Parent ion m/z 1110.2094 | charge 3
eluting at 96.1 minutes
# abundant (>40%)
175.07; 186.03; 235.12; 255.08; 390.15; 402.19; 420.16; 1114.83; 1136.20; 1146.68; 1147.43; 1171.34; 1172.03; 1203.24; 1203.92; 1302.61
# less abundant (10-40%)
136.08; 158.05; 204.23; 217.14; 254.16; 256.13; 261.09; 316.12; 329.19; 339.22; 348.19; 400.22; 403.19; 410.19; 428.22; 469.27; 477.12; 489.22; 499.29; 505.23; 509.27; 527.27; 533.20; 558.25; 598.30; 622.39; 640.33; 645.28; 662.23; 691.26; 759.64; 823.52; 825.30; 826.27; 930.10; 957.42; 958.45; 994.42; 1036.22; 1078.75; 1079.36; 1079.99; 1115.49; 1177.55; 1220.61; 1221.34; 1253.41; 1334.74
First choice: NASM(+15.99)LEYVIASM(+15.99)QNVQALRPFLEQC(+57.02)IDR (99%)
PTMs: oxidation on M4, oxidation on M12 and carbamidomethylation on C25; Chemical formula: C142H230N40O46S3; Mass error: +0.4 ppm; Intensity explained: 36%; Bond coverage: 16 of 27; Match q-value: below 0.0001; Protein: Putative virion structural protein 5 (SPN3US_0051, G5DEE4); Position in protein: 80-107; Protein's organism: Salmonella phage; Precursor neutral mass: 3327.606 Da
Marked peaks:
* 136.08 = immonium Y
* 158.05 = a2 or y1-NH3
* 175.07 = y1
* 186.03 = b2
* 255.08 = b3-H2O
* 403.19 = y3
* 420.16 = b4
* 505.23 = a5
* 533.20 = b5
* 598.30 = b11^2+
* 645.28 = b6-NH3
* 662.23 = b6
* 691.26 = y5
* 759.64 = y12^2+
* 823.52 = y13^2+
* 825.30 = b7
* 930.10 = y15^2+
* 994.42 = y16^2+
* 1146.68 = y19^2+
* 1177.55 = y9
* 1203.24 = y20^2+

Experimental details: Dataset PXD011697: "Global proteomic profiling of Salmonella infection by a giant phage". Sampled organism(s): Salmonella phage SPN3US. The sample: material: cells; medium: M9CA medium with glucose. Proteolysis: trypsin. MS instrument: Orbitrap Fusion Lumos. Low-resolution MS/MS; allow 0.5 m/z on fragment masses.